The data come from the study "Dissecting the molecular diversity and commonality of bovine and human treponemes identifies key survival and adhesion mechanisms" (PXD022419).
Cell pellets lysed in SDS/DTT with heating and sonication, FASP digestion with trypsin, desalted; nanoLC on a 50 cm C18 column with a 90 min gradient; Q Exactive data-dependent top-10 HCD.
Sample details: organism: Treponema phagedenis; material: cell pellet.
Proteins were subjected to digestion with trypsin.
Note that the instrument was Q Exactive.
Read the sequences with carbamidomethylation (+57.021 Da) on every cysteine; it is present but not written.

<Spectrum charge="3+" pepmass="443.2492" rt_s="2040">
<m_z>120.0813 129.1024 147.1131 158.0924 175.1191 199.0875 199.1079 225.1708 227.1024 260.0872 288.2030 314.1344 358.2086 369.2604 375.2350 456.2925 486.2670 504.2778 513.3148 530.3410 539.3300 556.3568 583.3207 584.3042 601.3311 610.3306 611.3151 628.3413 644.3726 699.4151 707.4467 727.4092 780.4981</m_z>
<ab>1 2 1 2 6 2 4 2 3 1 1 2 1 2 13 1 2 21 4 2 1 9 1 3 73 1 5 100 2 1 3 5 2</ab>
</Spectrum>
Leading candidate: RIVSGDVPESLR [99%]
Modified residues: none
Calculated mass: 1326.7256 Da
Intensity explained: 90%
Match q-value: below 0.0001
Marked peaks:
m/z 158.0924: y1-NH3
m/z 175.1191: y1
m/z 199.1079: internal-PE-CO
m/z 227.1024: internal-PE
m/z 260.0872: internal-SGD
m/z 288.2030: y2
m/z 314.1344: internal-PES
m/z 358.2086: y3-NH3
m/z 369.2604: b3
m/z 375.2350: y3
m/z 456.2925: b4
m/z 486.2670: y4-H2O
m/z 504.2778: y4
m/z 513.3148: b5
m/z 583.3207: y5-H2O
m/z 584.3042: y5-NH3
m/z 601.3311: y5
m/z 610.3306: b6-H2O
m/z 611.3151: b6-NH3
m/z 628.3413: b6
m/z 699.4151: a7
m/z 727.4092: b7